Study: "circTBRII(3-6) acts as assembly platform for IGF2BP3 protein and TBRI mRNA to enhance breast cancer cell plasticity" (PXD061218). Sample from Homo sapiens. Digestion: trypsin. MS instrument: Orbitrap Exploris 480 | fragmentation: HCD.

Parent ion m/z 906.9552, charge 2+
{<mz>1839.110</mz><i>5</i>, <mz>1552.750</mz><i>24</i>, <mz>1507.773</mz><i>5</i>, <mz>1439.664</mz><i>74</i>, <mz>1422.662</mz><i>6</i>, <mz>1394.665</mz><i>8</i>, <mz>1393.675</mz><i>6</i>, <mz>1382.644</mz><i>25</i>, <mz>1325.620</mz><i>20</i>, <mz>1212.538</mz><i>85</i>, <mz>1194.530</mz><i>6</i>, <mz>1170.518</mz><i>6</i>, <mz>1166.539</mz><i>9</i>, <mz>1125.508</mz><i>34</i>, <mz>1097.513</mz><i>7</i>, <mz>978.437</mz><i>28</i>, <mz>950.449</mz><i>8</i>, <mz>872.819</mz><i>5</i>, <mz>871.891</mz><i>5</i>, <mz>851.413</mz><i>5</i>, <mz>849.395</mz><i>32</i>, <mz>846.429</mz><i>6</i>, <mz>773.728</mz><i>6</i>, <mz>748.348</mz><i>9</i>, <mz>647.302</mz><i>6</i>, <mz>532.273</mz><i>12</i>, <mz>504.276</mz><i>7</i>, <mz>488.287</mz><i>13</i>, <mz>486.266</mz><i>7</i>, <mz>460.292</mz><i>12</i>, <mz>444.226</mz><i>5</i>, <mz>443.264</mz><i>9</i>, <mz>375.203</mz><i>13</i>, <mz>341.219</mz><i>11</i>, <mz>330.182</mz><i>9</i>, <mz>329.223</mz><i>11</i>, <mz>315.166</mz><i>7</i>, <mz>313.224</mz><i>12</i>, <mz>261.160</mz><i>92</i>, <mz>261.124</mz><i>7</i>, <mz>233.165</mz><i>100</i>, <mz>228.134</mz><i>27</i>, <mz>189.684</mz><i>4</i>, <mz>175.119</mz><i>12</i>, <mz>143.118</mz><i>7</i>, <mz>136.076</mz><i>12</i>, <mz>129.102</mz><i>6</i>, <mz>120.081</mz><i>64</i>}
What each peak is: {"175.119": "y1", "532.273": "y4", "647.302": "y5", "748.348": "y6", "849.395": "y7", "978.437": "y8", "1125.508": "y9", "1212.538": "y10", "1325.620": "y11", "1382.644": "y12", "1439.664": "y13", "1552.750": "y14", "261.160": "b2", "488.287": "b5", "1194.530": "y10-H2O", "233.165": "a2", "460.292": "a5", "228.134": "int IGG", "315.166": "int GGLS", "341.219": "int IGGL", "375.203": "int FIGG", "120.081": "immonium F"}
Leading candidate: LFIGGLSFETTDES(+27.99)LR
How sure: 0.75
Also possible: LFIGGLSFETT(+27.99)DESLR (confidence 0.05)
Same sequence; the site is what is uncertain.